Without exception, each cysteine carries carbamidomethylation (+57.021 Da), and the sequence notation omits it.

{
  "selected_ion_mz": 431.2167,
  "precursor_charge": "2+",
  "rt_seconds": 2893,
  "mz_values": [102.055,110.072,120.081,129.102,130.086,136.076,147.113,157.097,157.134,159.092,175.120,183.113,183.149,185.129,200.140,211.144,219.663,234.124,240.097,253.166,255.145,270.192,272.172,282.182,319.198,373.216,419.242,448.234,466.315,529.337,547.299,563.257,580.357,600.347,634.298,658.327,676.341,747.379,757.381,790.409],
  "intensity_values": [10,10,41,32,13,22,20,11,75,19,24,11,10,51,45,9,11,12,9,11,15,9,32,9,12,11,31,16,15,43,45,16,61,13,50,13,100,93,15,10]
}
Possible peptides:
1) NLADCLR: 0.75
2) NLADLCR: 0.10
More than one peptide fits the precursor and some of the fragments.
Observed mass: 860.419 Da
Identified fragments (top candidate):
y1: 175.120
a2: 200.140
y3: 448.234
y4: 563.257
y5: 634.298
y6: 747.379
Likely co-fragmented peptide: LRPVNPSPLATK, 3+, precursor 431.59. Ions: y1 147.113, b2 270.192, y3 319.198, b4 466.315, y5 529.337, b5 580.357

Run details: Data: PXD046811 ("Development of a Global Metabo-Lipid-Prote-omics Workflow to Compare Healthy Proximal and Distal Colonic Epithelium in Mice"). The sample originates from Mus musculus. Sample conditions: genotype: wild type; health: healthy. Protein cleavage by trypsin. MS2 spectra: HCD, acquired on Q Exactive HF-X.